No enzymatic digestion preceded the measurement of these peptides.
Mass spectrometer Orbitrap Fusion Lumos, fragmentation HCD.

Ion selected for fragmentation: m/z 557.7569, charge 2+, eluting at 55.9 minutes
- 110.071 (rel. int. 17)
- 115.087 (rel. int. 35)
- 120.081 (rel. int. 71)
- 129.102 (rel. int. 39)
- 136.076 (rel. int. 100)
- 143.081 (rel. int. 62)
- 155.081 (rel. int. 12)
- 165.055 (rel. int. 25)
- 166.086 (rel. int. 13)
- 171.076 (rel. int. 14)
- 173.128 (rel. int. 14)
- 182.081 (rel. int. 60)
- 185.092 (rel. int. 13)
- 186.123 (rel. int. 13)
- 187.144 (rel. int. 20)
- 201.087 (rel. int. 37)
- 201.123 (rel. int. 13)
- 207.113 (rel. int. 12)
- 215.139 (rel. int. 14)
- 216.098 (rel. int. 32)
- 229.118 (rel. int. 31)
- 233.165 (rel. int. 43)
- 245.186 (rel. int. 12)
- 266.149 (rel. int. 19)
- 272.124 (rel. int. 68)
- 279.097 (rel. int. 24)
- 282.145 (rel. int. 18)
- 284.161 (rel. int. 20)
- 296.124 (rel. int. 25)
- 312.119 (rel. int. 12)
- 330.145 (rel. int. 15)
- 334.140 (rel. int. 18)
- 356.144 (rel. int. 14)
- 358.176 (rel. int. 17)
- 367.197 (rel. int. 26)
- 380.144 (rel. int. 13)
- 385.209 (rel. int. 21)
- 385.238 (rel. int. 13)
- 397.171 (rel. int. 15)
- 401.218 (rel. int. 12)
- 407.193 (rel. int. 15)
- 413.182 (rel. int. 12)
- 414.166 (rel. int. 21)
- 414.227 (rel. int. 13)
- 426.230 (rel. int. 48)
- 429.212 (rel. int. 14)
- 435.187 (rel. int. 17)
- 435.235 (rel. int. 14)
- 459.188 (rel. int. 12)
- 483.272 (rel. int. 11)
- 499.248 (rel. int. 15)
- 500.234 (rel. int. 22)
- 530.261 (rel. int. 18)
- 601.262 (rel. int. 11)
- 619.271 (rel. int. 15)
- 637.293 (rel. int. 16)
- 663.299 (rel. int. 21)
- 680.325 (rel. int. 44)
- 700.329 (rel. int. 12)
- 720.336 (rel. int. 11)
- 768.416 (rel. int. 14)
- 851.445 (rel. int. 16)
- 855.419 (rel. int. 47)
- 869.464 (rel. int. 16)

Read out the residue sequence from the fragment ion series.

Precursor at m/z 557.7569 and 2+, hence neutral mass 1113.499 Da.

y series, read from the C-terminus, starting from water plus a proton (19.018):
y1 182.081: +163.063 = Y
y2 296.124: +114.043 = N
y3 397.171: +101.047 = T
y? 680.325: +283.154 = a gap (residues unknown)
MH+ exceeds the last y ion by 434.18, corresponding to a gap (residues unknown)

b ladder, read from the N-terminal end, beginning with a proton (1.007):
b2 143.081: +142.074 = a mass that would fit A + A
b3 272.124: +129.043 = E
b4 435.187: +163.063 = Y
b6 619.271: +184.084 = possibly P + S

b 619.271 plus y 397.171 differs from the neutral mass plus two protons by 99.07 = V

Together the steps give [142.074 Da]EY[184.084 Da]VTNY, with each open stretch written as its mass.

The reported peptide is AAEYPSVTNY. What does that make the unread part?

Gap 142.074 -> AA (142.074)
Gap 184.084 -> PS (184.085)
Whole peptide: calculated 1113.498 Da, measured 1113.499.

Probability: 99%
Assigned peaks: 115.087 a2, 136.076 imm Y, 143.081 b2, 182.081 y1, 266.149 internal-PSV-H2O, 272.124 b3, 279.097 y2-NH3, 284.161 internal-PSV, 296.124 y2, 380.144 y3-NH3, 385.209 internal-PSVT, 397.171 y3, 407.193 a4, 435.187 b4, 499.248 internal-PSVTN, 601.262 b6-H2O, 619.271 b6, 663.299 y6-NH3, 680.325 y6, 700.329 b7-H2O